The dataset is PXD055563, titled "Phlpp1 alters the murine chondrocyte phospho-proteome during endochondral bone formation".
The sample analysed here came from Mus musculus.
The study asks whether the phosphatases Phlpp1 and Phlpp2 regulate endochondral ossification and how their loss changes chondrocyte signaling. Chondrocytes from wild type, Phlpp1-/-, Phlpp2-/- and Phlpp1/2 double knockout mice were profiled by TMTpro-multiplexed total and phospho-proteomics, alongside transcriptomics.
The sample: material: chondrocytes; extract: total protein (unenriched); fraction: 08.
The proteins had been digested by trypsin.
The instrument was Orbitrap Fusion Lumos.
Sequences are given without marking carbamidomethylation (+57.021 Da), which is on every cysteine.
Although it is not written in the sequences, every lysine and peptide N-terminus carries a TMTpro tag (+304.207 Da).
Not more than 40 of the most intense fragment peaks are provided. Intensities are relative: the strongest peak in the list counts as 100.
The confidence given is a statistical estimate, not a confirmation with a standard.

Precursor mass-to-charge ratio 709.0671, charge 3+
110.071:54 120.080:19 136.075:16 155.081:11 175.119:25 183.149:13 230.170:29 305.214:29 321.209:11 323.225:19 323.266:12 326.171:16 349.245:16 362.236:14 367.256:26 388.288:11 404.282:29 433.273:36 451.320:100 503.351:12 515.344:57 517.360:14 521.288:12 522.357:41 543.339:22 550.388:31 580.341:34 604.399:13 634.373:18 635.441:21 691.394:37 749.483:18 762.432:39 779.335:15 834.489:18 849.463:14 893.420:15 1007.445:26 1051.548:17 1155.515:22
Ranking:
* GAFQTGQGPLDAQVK: very strong, 99%
Mods: only the fixed ones; Elemental formula: C82[13C]14H155N21[15N]4O28; Calculated monoisotopic mass: 2124.1824 Da; Error: -1.4 ppm; Explained intensity: 32%; Bonds covered: 7 of 14; Protein: Dual E2 ubiquitin-conjugating enzyme/E3 ubiquitin-protein ligase BIRC6 (Birc6, O88738); Organism: Mus musculus; Order not shown by the fragments: Q4-G8, P9-D11, A12-Q13
Fragment ions: Imm-F (120.080) | whole tag (305.214) | int. PLD (326.171) | b1 (362.236) | b2 (433.273) | y1 (451.320) | y2 (550.388) | b3 (580.341) | y4 (749.483) | b8 (1051.548)